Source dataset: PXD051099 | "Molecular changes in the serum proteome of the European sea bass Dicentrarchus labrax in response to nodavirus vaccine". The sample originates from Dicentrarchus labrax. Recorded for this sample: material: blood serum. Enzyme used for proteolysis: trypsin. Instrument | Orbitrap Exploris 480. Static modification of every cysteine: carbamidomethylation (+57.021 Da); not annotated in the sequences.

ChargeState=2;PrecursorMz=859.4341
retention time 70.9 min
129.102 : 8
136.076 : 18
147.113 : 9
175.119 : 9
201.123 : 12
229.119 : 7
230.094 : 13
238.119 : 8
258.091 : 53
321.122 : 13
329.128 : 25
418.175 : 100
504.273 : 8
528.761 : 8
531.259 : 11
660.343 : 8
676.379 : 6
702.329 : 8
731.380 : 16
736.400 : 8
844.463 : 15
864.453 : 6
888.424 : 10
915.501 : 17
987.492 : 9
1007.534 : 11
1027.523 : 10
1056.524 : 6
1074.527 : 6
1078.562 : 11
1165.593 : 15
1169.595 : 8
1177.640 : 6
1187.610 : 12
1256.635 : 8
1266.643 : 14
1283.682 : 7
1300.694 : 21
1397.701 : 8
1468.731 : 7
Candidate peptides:
- CKGEQVSVVSILPCAA [90%]
Modified residues: only the fixed ones
Formula: C72H124N20O24S2
Calculated monoisotopic mass: 1716.8539 Da
Precursor error: -0.1 ppm
Matched intensity: 60%
Bonds covered: 7 of 15
Protein: Complement component C7 (c7a, A0A8C4FDD5)
Neutral mass: 1716.854 Da
Residues the ladder does not order: C1-V6, S7-V8, C14-A16
Peak annotations:
mz,ion
201.12,int(SI)
230.09,int(PC-28)
258.09,int(PC)
321.12,y3
329.13,b3-17
418.18,y4
528.76,b10-18(2+)
531.26,y5
702.33,b6
731.38,y7
888.42,b8
987.49,b9
1056.52,b10-18
1074.53,b10
1169.60,b11-18
1187.61,b11
1300.69,b12